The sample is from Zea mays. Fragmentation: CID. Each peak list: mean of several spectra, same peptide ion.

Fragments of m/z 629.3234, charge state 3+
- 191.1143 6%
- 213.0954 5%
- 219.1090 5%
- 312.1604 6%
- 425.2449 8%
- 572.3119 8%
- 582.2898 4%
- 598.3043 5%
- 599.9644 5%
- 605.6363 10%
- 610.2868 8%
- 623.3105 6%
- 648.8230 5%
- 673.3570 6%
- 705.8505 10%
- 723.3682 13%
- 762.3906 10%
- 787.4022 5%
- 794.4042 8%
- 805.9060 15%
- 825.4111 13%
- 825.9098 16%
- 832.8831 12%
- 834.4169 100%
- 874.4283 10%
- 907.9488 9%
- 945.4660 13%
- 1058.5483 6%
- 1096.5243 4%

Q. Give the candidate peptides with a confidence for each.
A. AFGSLNTHLASNTFLVGH (firm)

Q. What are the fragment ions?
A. 191.1143 a2; 213.0954 y2; 219.1090 b2; 312.1604 y3; 425.2449 y4; 572.3119 y5; 598.3043 y11^2+; 605.6363 y17^3+; 623.3105 parent-18^3+; 648.8230 y12^2+; 673.3570 y6; 705.8505 y13^2+; 762.3906 y14^2+; 787.4022 y7; 805.9060 y15^2+; 825.4111 y16-18^2+; 825.9098 y16-17^2+; 834.4169 y16^2+; 874.4283 y8; 907.9488 y17^2+; 945.4660 y9; 1058.5483 y10